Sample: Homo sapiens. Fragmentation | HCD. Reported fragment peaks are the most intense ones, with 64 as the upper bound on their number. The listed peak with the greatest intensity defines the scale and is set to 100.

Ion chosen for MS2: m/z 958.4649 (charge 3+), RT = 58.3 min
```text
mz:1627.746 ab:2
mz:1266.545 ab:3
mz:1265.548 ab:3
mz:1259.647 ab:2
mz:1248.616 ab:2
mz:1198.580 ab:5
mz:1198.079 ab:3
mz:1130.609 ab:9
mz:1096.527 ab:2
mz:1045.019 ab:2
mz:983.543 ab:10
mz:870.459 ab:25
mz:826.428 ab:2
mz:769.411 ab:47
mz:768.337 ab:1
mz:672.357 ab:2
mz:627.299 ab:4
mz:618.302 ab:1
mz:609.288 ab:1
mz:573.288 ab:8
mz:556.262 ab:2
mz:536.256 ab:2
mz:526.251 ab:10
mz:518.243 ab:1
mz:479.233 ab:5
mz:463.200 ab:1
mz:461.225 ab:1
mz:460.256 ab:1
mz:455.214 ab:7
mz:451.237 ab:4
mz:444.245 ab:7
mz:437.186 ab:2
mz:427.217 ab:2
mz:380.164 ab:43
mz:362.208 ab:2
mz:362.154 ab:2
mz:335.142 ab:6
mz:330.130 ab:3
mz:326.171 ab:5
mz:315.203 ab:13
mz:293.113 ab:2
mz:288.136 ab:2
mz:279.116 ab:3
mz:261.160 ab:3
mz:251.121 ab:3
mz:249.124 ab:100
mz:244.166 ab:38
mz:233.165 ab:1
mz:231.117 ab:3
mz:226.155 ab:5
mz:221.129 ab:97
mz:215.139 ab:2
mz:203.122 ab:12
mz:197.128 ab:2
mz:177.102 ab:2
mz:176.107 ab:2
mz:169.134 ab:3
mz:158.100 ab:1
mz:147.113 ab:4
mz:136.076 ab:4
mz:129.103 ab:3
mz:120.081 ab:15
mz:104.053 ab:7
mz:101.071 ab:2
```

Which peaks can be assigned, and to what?
y1: 147.113
y2: 244.166
y3: 315.203
y4: 444.245
y5: 573.288
y6: 672.357
y7: 769.411
y8: 870.459
y9: 983.543
y10: 1130.609
y11: 1259.647
y21^2: 1198.079
b2: 249.124
b3: 380.164
b4: 479.233
b5: 536.256
b10: 1096.527
y1-H2O: 129.103
y2-H2O: 226.155
y4-NH3: 427.217
y5-NH3: 556.262
b3-H2O: 362.154
b4-H2O: 461.225
b5-H2O: 518.243
b7-H2O: 768.337
a2: 221.129
a4: 451.237
int(PV-CO): 169.134
int(PV): 197.128
int(MV-CO): 203.122
int(LT): 215.139
int(MV): 231.117
int(FL-CO): 233.165
int(FM-CO): 251.121
int(FL): 261.160
int(FM): 279.116
int(MVG): 288.136
int(EY): 293.113
int(PVE): 326.171
int(EEA): 330.130
int(FLT): 362.208
int(PVEE): 455.214
int(PVEEA): 526.251
imm M: 104.053
imm F: 120.081
imm Y: 136.076
y21^2+i: 1198.580

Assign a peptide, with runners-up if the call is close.
* TFMVGSYGPRPEEYEFLTPVEEAPK 99%

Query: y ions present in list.
y1, y2, y3, y4, y5, y6, y7, y8, y9, y10, y11 and y21.

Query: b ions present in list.
b2, b3, b4, b5 and b10.